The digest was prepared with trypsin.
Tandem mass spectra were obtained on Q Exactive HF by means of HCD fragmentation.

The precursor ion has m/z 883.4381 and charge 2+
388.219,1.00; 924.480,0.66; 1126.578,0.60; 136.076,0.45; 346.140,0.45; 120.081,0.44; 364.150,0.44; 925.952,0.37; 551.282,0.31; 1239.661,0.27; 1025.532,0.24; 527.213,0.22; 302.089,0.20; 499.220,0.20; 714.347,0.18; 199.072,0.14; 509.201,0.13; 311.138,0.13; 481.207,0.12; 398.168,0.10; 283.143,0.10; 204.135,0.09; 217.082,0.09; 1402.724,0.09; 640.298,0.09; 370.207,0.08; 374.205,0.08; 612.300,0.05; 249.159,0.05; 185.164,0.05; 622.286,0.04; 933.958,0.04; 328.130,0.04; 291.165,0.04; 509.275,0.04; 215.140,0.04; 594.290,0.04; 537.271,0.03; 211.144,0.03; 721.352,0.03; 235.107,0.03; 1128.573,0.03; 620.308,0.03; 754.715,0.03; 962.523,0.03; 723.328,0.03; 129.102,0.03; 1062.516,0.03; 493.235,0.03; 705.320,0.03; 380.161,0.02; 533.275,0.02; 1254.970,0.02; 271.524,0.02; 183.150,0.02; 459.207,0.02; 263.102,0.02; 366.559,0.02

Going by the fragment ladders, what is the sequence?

Taking the precursor at m/z 883.4381 with its charge of 2+, we get a neutral mass of 1764.862 Da.

y ladder as read from the C-terminus, with water plus a proton (19.018) as the base:
y2 204.135: +185.117 = perhaps G + K (order unknown)
y3 291.165: +87.030 = S
y4 388.219: +97.054 = P
y5 551.282: +163.063 = Y
y6 714.347: +163.065 = Y
y8 924.480: +210.133 = perhaps L/I + P (order unknown)
y9 1025.532: +101.052 = T
y10 1126.578: +101.046 = T
y11 1239.661: +113.083 = L/I
y12 1402.724: +163.063 = Y
Whole peptide (MH+) minus the last y ion: 363.14 = a gap of unknown composition

Start at 1.007 (a proton) and follow the b series from the N-terminus:
b2 217.082: +216.075 = perhaps D + T, or E + S (order unknown)
b3 364.150: +147.068 = F
b4 527.213: +163.063 = Y
b5 640.298: +113.085 = L/I

The steps fix {216.075}FYLTT{210.133}YYPS{185.117}, where a mass stands for residues that they leave open. L = Leu or Ile.

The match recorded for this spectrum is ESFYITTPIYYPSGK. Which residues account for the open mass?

ES accounts for the 216.075 gap (calc. 216.075).
PI accounts for the 210.133 gap (calc. 210.137).
GK accounts for the 185.117 gap (calc. 185.116).
The whole peptide comes to 1764.861 Da, against 1764.862 measured.

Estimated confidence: 99%
Fragment assignments: imm F 120.08, y(1)-H2O 129.10, imm Y 136.08, PI-CO internal 183.15, b(2)-H2O 199.07, y(2) 204.14, PI internal 211.14, IT internal 215.14, b(2) 217.08, SF internal 235.11, FY-CO internal 283.14, y(3) 291.17, FY internal 311.14, b(3)-H2O 346.14, b(3) 364.15, y(4)-H2O 370.21, PIY internal 374.21, SFY-H2O internal 380.16, y(4) 388.22, SFY internal 398.17, a(4) 499.22, b(4)-H2O 509.20, b(4) 527.21, y(5)-H2O 533.28, PIYY internal 537.27, y(5) 551.28, a(5) 612.30, b(5)-H2O 622.29, b(5) 640.30, y(6) 714.35, PIYYPS internal 721.35, b(6)-H2O 723.33, y(8) 924.48, y(9) 1025.53, y(10) 1126.58, y(11) 1239.66, y(12) 1402.72